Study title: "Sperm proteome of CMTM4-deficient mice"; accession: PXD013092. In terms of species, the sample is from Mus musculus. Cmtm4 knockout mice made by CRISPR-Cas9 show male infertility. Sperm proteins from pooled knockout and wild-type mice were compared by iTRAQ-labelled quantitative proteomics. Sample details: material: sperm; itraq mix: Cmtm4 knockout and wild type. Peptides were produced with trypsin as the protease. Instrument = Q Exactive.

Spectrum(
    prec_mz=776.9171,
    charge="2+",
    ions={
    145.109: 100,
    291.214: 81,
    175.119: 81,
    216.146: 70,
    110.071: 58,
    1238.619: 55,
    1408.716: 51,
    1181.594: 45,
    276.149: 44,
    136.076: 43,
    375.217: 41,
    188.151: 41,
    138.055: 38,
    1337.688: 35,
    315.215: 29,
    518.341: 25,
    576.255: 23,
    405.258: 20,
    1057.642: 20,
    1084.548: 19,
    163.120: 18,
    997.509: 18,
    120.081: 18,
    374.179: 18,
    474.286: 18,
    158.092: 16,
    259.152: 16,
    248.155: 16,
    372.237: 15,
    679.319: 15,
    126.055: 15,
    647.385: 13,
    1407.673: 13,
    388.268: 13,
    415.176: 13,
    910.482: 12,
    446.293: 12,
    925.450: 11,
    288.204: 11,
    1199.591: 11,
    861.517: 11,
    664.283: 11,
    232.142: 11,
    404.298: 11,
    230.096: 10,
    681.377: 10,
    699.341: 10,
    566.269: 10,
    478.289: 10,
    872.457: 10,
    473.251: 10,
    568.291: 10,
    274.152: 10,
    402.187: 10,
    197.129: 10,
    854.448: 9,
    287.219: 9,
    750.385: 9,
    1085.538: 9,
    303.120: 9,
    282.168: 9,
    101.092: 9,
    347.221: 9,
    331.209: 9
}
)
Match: [iTRAQ4plex]-AVGPSSTQLYMVR
Est. probability: 99%
Modifications: an iTRAQ 4-plex tag on the N-terminus
Elemental formula: C65[13C]3H113N18[15N]O20S
Error: -0.3 ppm
Cleavages seen: 9 of 12
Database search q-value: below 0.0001
Peak identities:
* 136.076 = imm. Y
* 145.109 = cleaved tag
* 158.092 = y1-NH3
* 175.119 = y1
* 188.151 = a1
* 216.146 = b1
* 287.219 = a2
* 315.215 = b2
* 372.237 = b3
* 568.291 = y4
* 681.377 = y5
* 854.448 = b8-H2O
* 872.457 = b8
* 910.482 = y7
* 997.509 = y8
* 1084.548 = y9
* 1181.594 = y10
* 1238.619 = y11
* 1337.688 = y12